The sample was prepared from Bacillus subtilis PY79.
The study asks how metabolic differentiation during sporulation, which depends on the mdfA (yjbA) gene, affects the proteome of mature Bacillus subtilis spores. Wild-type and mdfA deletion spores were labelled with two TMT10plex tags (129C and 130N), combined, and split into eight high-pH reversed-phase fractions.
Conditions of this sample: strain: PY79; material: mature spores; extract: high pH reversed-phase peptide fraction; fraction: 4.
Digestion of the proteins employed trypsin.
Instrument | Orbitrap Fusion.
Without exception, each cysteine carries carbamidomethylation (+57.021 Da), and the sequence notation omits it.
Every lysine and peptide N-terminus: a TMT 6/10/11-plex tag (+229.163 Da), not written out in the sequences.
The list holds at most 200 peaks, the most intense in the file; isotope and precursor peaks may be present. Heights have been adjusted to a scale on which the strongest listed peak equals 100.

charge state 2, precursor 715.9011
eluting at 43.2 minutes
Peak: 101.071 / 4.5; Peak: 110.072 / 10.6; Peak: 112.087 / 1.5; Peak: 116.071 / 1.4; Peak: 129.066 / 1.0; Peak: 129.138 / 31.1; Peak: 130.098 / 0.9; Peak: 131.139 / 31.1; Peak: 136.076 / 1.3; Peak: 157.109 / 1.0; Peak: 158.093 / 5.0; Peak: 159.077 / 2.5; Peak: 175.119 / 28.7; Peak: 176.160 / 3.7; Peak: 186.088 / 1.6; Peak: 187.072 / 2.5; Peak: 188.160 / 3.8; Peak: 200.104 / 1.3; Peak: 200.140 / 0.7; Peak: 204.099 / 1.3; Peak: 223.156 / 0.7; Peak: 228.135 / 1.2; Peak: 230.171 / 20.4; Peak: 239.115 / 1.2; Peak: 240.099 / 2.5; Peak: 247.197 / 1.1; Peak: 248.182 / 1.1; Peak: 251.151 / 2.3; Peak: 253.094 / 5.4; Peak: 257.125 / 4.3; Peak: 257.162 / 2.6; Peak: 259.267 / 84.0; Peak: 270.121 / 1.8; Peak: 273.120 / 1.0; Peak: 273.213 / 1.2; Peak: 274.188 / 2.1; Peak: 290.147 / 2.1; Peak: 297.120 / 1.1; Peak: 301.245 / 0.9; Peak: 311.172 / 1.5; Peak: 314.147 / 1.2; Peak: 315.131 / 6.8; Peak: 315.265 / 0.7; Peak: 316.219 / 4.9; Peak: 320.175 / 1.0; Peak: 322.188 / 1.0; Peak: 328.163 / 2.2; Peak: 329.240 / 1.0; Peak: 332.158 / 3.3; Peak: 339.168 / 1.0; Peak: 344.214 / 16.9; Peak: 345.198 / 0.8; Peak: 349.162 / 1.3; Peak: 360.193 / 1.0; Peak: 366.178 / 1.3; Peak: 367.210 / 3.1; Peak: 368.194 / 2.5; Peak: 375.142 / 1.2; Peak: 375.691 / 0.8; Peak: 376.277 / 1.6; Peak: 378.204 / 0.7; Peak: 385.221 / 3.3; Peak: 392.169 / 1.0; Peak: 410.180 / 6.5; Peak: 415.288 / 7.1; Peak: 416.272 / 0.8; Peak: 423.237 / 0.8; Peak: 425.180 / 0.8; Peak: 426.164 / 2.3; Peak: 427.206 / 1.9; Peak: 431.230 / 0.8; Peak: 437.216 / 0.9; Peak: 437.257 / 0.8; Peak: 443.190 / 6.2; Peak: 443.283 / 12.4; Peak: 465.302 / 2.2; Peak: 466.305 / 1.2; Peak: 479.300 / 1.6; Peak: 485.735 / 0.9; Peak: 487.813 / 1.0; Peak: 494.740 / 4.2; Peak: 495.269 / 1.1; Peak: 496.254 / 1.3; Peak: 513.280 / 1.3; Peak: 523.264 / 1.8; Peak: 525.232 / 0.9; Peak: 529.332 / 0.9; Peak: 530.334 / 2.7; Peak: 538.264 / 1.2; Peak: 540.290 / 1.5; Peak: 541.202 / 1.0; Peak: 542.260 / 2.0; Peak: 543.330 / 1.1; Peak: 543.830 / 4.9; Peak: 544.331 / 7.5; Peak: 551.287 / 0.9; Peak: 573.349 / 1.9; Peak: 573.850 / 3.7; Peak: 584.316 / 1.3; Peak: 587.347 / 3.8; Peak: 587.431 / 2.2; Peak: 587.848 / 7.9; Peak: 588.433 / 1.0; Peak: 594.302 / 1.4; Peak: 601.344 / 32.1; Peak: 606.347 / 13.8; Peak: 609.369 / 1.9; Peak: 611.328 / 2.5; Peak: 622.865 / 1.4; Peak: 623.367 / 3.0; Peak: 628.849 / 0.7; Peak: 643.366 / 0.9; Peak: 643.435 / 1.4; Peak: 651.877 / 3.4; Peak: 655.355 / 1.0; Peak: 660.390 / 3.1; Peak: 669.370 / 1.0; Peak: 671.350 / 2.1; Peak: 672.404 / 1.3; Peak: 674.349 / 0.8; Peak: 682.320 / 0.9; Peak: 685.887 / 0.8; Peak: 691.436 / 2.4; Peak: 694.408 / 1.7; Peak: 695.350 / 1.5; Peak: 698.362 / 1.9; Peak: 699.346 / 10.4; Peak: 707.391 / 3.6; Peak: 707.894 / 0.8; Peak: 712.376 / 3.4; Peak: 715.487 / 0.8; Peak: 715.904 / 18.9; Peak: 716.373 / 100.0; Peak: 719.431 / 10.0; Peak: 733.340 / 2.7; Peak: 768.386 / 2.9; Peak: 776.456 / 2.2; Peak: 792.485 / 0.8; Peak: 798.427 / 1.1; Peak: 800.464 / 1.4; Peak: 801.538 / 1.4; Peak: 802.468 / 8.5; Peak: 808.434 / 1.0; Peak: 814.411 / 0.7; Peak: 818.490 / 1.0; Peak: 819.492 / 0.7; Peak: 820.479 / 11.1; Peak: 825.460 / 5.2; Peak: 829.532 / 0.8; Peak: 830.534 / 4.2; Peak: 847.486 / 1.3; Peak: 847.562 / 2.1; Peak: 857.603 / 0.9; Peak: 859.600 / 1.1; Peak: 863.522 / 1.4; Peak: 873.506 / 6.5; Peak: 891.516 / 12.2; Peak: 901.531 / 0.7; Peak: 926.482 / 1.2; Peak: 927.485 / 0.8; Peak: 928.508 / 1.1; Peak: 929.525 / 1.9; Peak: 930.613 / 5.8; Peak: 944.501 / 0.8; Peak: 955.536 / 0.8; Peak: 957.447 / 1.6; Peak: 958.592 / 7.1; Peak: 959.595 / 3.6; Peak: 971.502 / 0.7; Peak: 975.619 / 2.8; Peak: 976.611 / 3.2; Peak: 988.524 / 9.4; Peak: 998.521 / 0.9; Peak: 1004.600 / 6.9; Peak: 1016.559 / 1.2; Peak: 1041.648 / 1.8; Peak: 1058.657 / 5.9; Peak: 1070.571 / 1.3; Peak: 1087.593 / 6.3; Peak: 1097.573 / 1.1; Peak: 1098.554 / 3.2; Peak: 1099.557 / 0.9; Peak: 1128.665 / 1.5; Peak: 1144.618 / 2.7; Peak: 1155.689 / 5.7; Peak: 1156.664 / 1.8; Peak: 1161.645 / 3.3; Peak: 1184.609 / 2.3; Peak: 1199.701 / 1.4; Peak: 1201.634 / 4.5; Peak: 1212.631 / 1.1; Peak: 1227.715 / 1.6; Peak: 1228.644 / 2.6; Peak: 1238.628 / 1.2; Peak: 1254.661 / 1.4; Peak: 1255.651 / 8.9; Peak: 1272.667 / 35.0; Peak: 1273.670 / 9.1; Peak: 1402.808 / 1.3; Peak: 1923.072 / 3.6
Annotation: 175.12 -> y1 +R; 290.15 -> y2 +D; 427.21 -> y3 +H; 540.29 -> y4 +L; 611.33 -> y5 +A; 712.38 -> y6 +T; 825.46 -> y7 +L; 988.52 -> y8 +Y; 1087.59 -> y9 +V; 344.21 -> b1 +N; 443.28 -> b2 +V; 606.35 -> b3 +Y; 719.43 -> b4 +L; 820.48 -> b5 +T; 891.52 -> b6 +A; 1004.60 -> b7 +L; 628.85 -> b9^2 +HD; 157.11 -> y1-18; 158.09 -> y1-17; 273.12 -> y2-17; 410.18 -> y3-17; 523.26 -> y4-17; 594.30 -> y5-17; 695.35 -> y6-17; 808.43 -> y7-17; 971.50 -> y8-17; 1070.57 -> y9-17; 802.47 -> b5-18; 873.51 -> b6-18; 316.22 -> a1; 415.29 -> a2; 691.44 -> a4; 792.49 -> a5; 863.52 -> a6; 976.61 -> a7; 707.39 -> prec-17^2; 715.90 -> prec^2; 322.19 -> internal ALH; 360.19 -> internal YLT-18; 366.18 -> internal LHD; 378.20 -> internal YLT; 423.24 -> internal TALH; 437.22 -> internal ALHD; 110.07 -> H immonium; 112.09 -> R-17 immonium; 136.08 -> Y immonium; 230.17 -> tag ion; 129.14 -> reporter; 131.14 -> reporter; 707.89 -> prec-17^2+i
Leading candidate: NVYLTALHDR - confident, 99%
Mods: only the fixed ones
Precursor mass error: -0.3 ppm
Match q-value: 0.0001
Protein: NAD-dependent malic enzyme 3 (malS, O34389)
Organism: Bacillus subtilis
Order not shown by the fragments: none